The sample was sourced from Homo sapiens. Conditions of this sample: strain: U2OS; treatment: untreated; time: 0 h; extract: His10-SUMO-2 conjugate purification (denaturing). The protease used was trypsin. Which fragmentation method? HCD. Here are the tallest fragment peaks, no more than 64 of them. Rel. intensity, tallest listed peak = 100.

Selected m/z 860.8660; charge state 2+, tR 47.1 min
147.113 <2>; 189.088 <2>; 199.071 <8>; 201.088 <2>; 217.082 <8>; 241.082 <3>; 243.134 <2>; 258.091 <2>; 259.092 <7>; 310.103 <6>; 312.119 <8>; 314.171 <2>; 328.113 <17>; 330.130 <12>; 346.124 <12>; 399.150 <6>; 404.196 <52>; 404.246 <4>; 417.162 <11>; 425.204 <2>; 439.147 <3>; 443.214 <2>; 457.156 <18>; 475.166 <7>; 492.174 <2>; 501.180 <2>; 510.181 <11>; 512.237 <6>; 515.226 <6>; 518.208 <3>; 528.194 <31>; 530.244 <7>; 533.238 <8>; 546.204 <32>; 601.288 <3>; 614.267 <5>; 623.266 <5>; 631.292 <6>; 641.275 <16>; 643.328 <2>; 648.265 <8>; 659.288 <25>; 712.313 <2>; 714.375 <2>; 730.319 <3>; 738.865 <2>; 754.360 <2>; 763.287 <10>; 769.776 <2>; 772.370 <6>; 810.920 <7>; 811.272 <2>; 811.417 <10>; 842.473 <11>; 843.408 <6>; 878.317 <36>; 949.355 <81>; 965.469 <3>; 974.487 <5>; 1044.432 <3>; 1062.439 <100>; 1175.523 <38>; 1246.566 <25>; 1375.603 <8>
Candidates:
1. ESEEAILADDDEPC[+57.0215]K (confidence 99%)
Modified residues: carbamidomethylation on C14; Elemental formula: C69H109N17O32S; Matched intensity: 85%; Backbone bonds with an ion: 12 of 14; From protein: Remodeling and spacing factor 1 (RSF1, Q96T23); Position in protein: 881-895; Precursor neutral mass: 1719.717 Da; Residues the ladder does not order: E1-S2, P13-C14
Matched peaks: 147.113 -> y1 | 189.088 -> a2 | 199.071 -> b2-H2O | 201.088 -> int(EA) | 217.082 -> b2 | 241.082 -> int(EE-H2O) | 258.091 -> int(PC[+57.0215]) | 259.092 -> int(EE) | 312.119 -> int(EEA-H2O) | 314.171 -> int(EAI) | 328.113 -> b3-H2O | 330.130 -> int(EEA) | 346.124 -> b3 | 404.196 -> y3 | 417.162 -> int(SEEA) | 443.214 -> int(EEAI) | 457.156 -> b4-H2O | 475.166 -> b4 | 515.226 -> y4-H2O | 518.208 -> a5 | 528.194 -> b5-H2O | 533.238 -> y4 | 546.204 -> b5 | 631.292 -> a6 | 641.275 -> b6-H2O | 648.265 -> y5 | 659.288 -> b6 | 754.360 -> b7-H2O | 763.287 -> y6 | 772.370 -> b7 | 843.408 -> b8 | 878.317 -> y7 | 949.355 -> y8 | 1044.432 -> y9-H2O | 1062.439 -> y9 | 1175.523 -> y10 | 1246.566 -> y11 | 1375.603 -> y12